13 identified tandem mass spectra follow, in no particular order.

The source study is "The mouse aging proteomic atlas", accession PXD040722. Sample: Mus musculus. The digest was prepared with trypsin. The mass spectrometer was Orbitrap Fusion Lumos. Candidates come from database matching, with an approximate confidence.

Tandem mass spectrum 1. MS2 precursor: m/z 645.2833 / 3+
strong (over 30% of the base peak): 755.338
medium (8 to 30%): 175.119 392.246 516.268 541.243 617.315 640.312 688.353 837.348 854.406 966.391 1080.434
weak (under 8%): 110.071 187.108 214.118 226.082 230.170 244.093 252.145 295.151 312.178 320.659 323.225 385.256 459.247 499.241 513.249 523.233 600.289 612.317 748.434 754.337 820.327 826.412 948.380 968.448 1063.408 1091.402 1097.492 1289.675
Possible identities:
* [+304.2071]-SC[+45.9877]VDVNEC[+45.9877]ATGFHR (90%)
Assignments: b4 755.338, y7 837.348, b2 541.243, y5 617.315, y6 688.353, b5 854.406, b3 640.312, y9 1080.434, y1 175.119, y4 516.268, y8 966.391, b1 392.246, internal-NE 244.093, b7 1097.492, b6 968.448, imm(H) 110.071, y8-H2O 948.380, y2 312.178, a3 612.317, y9-NH3 1063.408, y2-NH3 295.151, internal-NE-H2O 226.082, internal-VN 214.118, y7-NH3 820.327, y3 459.247, a5 826.412, a2 513.249, b2-H2O 523.233, y4-NH3 499.241, y5-NH3 600.289

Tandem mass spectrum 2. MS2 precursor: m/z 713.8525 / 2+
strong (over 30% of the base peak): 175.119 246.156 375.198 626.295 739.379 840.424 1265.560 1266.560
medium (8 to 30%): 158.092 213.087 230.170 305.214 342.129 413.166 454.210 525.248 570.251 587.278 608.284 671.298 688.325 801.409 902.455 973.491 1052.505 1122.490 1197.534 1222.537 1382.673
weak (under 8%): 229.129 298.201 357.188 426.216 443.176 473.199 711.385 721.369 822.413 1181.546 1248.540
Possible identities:
* [+304.2071]-C[+45.9877]ATITPDEAR (90%)
Protein match: Isocitrate dehydrogenase [NADP], mitochondrial (Idh2, P54071)
Assignments: y3 375.198, y2 246.156, y1 175.119, b3 626.295, b5 840.424, b4 739.379, y5 587.278, b1 454.210, y5-NH3 570.251, y9 973.491, b2 525.248, tag ion 305.214, internal-PDE 342.129, b7 1052.505, y6 688.325, y8 902.455, internal-PD 213.087, y7 801.409, y1-NH3 158.092, internal-PDEA 413.166, y6-NH3 671.298, b3-H2O 608.284, b8 1181.546, a4 711.385, y2-NH3 229.129, y3-H2O 357.188, a1 426.216, y4-NH3 473.199, b5-H2O 822.413, b4-H2O 721.369, internal-TPDE 443.176

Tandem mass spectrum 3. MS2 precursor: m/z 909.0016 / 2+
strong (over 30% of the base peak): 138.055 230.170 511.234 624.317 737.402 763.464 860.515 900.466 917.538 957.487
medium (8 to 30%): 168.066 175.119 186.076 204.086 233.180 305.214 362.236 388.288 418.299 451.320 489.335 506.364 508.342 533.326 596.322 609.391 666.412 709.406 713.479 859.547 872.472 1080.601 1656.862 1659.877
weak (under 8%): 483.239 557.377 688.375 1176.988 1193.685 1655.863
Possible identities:
* [+304.2071]-GC[+45.9877]LLYGPPGTGK[+304.2071] (90%)
Protein match: 26S proteasome regulatory subunit 10B (Psmc6, P62334)
Assignments: y6 860.515, b4 737.402, b3 624.317, y7 917.538, b6 957.487, b5 900.466, b2 511.234, y5 763.464, tag ion 305.214, y1 451.320, y8 1080.601, a3 596.322, y2 508.342, a4 709.406, b1 362.236, a5 872.472, y4 666.412, y3 609.391, a2 483.239, y9 1193.685

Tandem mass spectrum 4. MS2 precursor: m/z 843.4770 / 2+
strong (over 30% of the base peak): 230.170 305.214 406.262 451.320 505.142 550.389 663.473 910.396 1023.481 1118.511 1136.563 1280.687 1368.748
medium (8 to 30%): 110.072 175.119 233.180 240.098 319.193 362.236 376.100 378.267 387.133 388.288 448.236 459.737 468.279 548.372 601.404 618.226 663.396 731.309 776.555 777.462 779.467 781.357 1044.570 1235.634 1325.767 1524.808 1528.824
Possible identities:
* [+304.2071]-TPC[+45.9877]EEILVK[+304.2071] (90%)
Protein match: Filamin-A (Flna, Q8BTM8)
Assignments: b1 406.262, y1 451.320, b5 910.396, b6 1023.481, y2 550.389, tag ion 305.214, y3 663.473, b7 1136.563, y8 1280.687, internal-PC[+45.9877]EE 505.142, a1 378.267, b8 1235.634, internal-PC[+45.9877]EEI 618.226, internal-PC[+45.9877]EEIL 731.309, b4 781.357, internal-PC[+45.9877]E 376.100, y4 776.555

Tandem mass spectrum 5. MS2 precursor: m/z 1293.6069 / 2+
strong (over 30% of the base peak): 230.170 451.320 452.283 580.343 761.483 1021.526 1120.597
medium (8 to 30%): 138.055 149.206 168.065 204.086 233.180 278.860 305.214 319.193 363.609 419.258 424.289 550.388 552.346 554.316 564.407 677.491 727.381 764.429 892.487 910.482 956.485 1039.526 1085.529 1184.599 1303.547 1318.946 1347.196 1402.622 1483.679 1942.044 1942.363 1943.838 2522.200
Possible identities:
* [+304.2071]-FQM[+15.9949]TQEVVC[+45.9877]DEC[+45.9877]PNVK[+304.2071] (90%)
Protein match: DnaJ homolog subfamily B member 11 (Dnajb11, Q99KV1)
Assignments: y1 451.320, y4 761.483, b1 452.283, b2 580.343, b6-CH4SO 1021.526, b7-CH4SO 1120.597, tag ion 305.214, y2 550.388, y8 1303.547, y10-H2O 1483.679, a2 552.346, b6 1085.529, a1 424.289, b5-CH4SO 892.487, b7 1184.599, y9 1402.622, b4-CH4SO 764.429, y5 910.482, b3 727.381, y6 1039.526, b5 956.485

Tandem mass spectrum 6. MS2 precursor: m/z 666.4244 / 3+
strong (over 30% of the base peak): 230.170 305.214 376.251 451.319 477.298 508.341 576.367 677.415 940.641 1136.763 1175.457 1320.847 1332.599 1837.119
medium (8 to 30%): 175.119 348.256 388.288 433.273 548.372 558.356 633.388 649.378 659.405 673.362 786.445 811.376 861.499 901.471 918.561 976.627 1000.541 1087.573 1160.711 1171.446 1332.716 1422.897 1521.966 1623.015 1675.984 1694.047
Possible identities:
* [+304.2071]-ATVTPSPVK[+304.2071]GK[+304.2071] (99%)
Protein match: Nuclear ubiquitous casein and cyclin-dependent kinase substrate 1 (Nucks1, Q80XU3); Order not fixed by the main ion series: P5-S6, P7-V8
Assignments: b4 677.415, y7 1320.847, y2 508.341, b1 376.251, b3 576.367, y5 1136.763, b2 477.298, tag ion 305.214, y3 940.641, y1 451.319, b6 861.499, a1 348.256, a3 548.372, b3-H2O 558.356, b4-H2O 659.405

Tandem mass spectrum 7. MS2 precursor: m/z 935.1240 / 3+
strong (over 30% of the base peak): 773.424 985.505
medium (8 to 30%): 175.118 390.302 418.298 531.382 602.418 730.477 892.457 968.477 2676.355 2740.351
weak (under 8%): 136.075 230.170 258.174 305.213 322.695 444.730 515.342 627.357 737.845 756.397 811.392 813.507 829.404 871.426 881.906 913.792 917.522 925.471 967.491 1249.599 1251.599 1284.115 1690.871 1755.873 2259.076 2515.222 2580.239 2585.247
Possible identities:
* [+304.2071]-ILAQM[+15.9949]TGTEYM[+15.9949]QDPDEEALRR (99%)
Protein match: LIM domain-binding protein 3 (Ldb3, Q9JKS4); Order not fixed by the main ion series: M5-D13, A18-R20
Assignments: y8 985.505, y6 773.424, y1 175.118, b1 418.298, y8-NH3 968.477, b2 531.382, b4 730.477, b3 602.418, a1 390.302, tag ion 305.213, y5++ 322.695, y6-NH3 756.397, prec-CH4SO+++ 913.792, y7-NH3 871.426, y8-H2O 967.491, imm(Y) 136.075, y4 515.342, y7++ 444.730, y4++ 258.174, y5-NH3 627.357

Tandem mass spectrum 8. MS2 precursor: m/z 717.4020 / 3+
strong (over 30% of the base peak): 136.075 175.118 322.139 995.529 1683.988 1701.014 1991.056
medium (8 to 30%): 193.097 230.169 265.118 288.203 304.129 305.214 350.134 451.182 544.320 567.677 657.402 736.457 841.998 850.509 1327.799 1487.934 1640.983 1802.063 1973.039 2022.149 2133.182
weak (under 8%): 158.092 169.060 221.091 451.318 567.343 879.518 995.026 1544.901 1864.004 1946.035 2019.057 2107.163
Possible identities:
* [+42.0106]-SGYTPDEK[+304.2071]LRLQQLR (99%)
Protein match: NADH dehydrogenase [ubiquinone] 1 beta subcomplex subunit 6 (Ndufb6, Q3UIU2); Order not fixed by the main ion series: S1-Y3, P5-D6, E7-R10
Assignments: imm(Y) 136.075, y1 175.118, a3 322.139, y9 1487.934, b3 350.134, internal-GY-CO 193.097, y5 657.402, y11++ 850.509, y11-NH3++ 841.998, b4 451.182, tag ion 305.214, internal-YT 265.118, y4 544.320, y2 288.203, b2-H2O 169.060, y1-NH3 158.092, internal-GY 221.091

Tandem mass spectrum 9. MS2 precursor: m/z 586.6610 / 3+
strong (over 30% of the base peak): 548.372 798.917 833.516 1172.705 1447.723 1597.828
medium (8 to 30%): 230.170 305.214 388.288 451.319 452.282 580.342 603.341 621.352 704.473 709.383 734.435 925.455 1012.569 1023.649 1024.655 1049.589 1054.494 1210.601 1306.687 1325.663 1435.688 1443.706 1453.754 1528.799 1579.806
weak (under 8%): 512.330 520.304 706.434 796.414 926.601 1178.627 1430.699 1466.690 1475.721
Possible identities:
* [+304.2071]-FQESEERPK[+304.2071] (99%)
Protein match: Heat shock 70 kDa protein 4 (Hspa4, Q61316); Order not fixed by the main ion series: none
Assignments: y2 548.372, y4 833.516, y6 1049.589, tag ion 305.214, y1 451.319, b5 925.455, b1 452.282, b3 709.383, y8 1306.687, b7 1210.601, y3 704.473, b2 580.342, b6 1054.494, b4 796.414, y7 1178.627

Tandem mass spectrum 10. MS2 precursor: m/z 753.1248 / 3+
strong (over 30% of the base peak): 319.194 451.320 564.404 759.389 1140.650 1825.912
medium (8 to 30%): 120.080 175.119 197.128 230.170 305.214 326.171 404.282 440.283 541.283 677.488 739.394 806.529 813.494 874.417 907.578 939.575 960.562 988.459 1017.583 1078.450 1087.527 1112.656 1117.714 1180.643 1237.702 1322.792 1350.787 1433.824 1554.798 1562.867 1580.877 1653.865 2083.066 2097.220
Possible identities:
* [+304.2071]-K[+304.2071]SDSNPLTEILK[+304.2071] (99%)
Protein match: Splicing factor 45 (Rbm17, Q8JZX4); Order not fixed by the main ion series: K1-S2, S4-N5
Assignments: b5 1140.650, y1 451.320, y2 564.404, b3 939.575, b6 1237.702, b7 1350.787, b9 1580.877, y5 907.578, y3 677.488, a7 1322.792, y10 1433.824, y4 806.529, tag ion 305.214, y7 1117.714, b9-H2O 1562.867, a5 1112.656

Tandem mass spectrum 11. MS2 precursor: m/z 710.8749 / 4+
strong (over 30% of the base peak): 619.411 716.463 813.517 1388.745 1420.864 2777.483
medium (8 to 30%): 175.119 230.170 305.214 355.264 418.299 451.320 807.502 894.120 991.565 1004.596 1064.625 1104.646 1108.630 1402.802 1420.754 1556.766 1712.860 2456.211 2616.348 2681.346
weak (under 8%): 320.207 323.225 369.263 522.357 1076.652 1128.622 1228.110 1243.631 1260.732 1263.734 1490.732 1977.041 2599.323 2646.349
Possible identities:
* [+304.2071]-K[+304.2071]M[+15.9949]EDGVGC[+45.9877]LETAEEAK[+304.2071]R (90%)
Protein match: Myosin-9 (Myh9, Q8VDD5)
Assignments: y13 1712.860, y1 175.119, y11 1556.766, tag ion 305.214, b4-CH4SO 1064.625, y7 1108.630, y4 807.502, b4 1128.622, b1++ 369.263, b8 1490.732

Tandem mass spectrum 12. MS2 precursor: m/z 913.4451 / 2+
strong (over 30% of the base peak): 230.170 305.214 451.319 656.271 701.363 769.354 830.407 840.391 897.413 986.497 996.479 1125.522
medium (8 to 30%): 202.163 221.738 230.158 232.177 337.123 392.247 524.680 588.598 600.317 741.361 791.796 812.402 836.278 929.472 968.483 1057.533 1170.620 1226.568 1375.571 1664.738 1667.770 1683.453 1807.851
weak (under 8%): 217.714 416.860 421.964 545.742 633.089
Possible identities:
* [+304.2071]-SC[+45.9877]DLAGVETC[+45.9877]K[+304.2071] (90%)
Protein match: Leucine carboxyl methyltransferase 1 (Lcmt1, A2RTH5)
Assignments: b3 656.271, b5 840.391, b6 897.413, y1 451.319, y4 830.407, y6 986.497, b4 769.354, y3 701.363, b8 1125.522, tag ion 305.214, b7 996.479, y8 1170.620, b1 392.247, y2 600.317, y7 1057.533, y6-H2O 968.483, b9 1226.568, a4 741.361, y5 929.472, y4-H2O 812.402, b10 1375.571

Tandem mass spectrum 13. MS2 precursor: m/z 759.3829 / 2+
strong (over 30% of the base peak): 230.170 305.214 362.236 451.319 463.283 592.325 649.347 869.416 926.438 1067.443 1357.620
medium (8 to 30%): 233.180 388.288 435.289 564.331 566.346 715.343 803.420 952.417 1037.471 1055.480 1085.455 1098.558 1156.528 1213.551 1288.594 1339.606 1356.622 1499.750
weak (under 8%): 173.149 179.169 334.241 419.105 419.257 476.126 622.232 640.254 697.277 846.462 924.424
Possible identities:
* [+304.2071]-GTEGPGC[+45.9877]DK[+304.2071] (90%)
Protein match: Laminin subunit beta-3 (Lamb3, Q61087)
Assignments: y1 451.319, b3 592.325, y6 926.438, y5 869.416, b8 1067.443, b4 649.347, tag ion 305.214, b1 362.236, b2 463.283, a3 564.331, y2 566.346, b6 803.420, a2 435.289, y7 1055.480, y3 715.343, b7 952.417, y8 1156.528, y7-H2O 1037.471, internal-PGC[+45.9877]D 419.105, a7 924.424, a1 334.241